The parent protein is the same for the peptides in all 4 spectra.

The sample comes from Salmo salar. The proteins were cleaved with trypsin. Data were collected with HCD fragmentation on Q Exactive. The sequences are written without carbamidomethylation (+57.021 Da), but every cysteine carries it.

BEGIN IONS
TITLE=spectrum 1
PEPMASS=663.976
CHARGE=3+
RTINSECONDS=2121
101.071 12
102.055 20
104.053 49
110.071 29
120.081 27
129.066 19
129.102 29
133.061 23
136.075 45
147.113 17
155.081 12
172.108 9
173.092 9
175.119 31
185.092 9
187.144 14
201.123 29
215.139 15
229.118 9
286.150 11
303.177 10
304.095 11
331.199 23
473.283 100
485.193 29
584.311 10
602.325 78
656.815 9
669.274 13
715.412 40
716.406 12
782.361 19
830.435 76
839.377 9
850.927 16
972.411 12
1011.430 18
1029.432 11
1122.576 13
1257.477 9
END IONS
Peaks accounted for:
y1: 175.119
y2: 303.177
y4: 473.283
y5: 602.325
y6: 715.412
y7: 830.435
y16^2+: 850.927
b9: 972.411
b10: 1029.432
y2-17: 286.150
y5-18: 584.311
b4-18: 485.193
b6-18: 669.274
b7-18: 782.361
b8-18: 839.377
b10-18: 1011.430
a1: 102.055
int. PS: 185.092
int. SL: 201.123
int. DL: 229.118
int. DGM: 304.095
immonium Q: 101.071
immonium M: 104.053
Top hit: ECGRPSLGDGMDLEGLQR
Confidence: firm

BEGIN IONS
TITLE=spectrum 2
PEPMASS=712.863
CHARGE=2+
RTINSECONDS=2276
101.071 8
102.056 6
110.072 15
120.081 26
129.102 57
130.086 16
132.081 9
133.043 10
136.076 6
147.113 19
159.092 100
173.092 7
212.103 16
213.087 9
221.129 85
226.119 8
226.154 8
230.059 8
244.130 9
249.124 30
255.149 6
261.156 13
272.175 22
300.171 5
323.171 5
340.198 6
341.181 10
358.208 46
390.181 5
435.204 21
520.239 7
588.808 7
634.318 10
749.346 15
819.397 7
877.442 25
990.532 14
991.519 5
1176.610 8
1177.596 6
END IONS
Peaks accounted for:
y1: 147.113
y2: 261.156
y3: 358.208
y5: 634.318
y6: 749.346
y7: 877.442
y8: 990.532
y9: 1176.610
y9^2+: 588.808
b2: 249.124
b3: 435.204
y1-18: 129.102
y1-17: 130.086
y2-17: 244.130
y3-18: 340.198
y3-17: 341.181
a2: 221.129
int. PN: 212.103
int. WI-28: 272.175
int. WI: 300.171
int. KDFE: 520.239
immonium E: 102.056
immonium F: 120.081
immonium W: 159.092
Top hit: TFWIKDFEPNK
Confidence: firm

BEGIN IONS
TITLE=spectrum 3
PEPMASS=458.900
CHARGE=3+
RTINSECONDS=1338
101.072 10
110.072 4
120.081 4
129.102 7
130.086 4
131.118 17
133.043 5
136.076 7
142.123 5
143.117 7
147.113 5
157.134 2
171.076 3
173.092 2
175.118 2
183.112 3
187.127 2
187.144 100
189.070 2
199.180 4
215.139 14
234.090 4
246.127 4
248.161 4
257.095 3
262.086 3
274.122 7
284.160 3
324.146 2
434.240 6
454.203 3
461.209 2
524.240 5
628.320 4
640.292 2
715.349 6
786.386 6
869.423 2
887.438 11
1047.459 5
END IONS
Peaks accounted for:
y1: 147.113
y2: 248.161
y3: 434.240
y5: 628.320
y6: 715.349
y7: 786.386
y8: 887.438
y9: 1047.459
y9^2+: 524.240
b2: 215.139
y1-18: 129.102
y1-17: 130.086
y8-18: 869.423
a2: 187.144
int. TA: 173.092
int. CT-28: 234.090
int. IC-28: 246.127
int. CT: 262.086
int. IC: 274.122
int. HW: 324.146
immonium H: 110.072
immonium C(cam): 133.043
Top hit: TIICTASGHWTK
Confidence: firm

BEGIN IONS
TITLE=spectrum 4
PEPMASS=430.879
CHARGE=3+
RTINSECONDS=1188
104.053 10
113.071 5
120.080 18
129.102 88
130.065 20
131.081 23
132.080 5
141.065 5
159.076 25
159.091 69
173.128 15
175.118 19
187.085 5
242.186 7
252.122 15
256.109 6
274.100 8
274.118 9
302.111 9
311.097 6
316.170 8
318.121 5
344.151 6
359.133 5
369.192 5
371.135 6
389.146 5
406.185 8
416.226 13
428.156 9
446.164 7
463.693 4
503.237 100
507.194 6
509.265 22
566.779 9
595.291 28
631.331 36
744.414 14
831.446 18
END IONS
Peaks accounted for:
y1: 175.118
y3: 406.185
y4: 503.237
y4^2+: 252.122
y5: 631.331
y5^2+: 316.170
y6: 744.414
y7: 831.446
y7^2+: 416.226
y8^2+: 509.265
y9^2+: 566.779
y10^2+: 595.291
b2: 159.076
b3: 274.100
y2-17: 318.121
b2-18: 141.065
a2: 131.081
int. IK: 242.186
int. WS-18: 256.109
int. WS: 274.118
int. DW: 302.111
int. GDW: 359.133
int. DWS-18: 371.135
int. DWS: 389.146
int. GDWS: 446.164
immonium W: 159.091
Top hit: TGDWSIKPACR
Confidence: firm

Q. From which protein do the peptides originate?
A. Beta-2-glycoprotein 1 (LOC106564885, A0A1S3L7B6).

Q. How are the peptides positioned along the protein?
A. ECGRPSLGDGMDLEGLQR (24-41), TIICTASGHWTK (65-76), TGDWSIKPACR (253-263), TFWIKDFEPNK (281-291).

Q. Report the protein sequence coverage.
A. Residues covered: 52; residues in the protein: 351; coverage: 15%.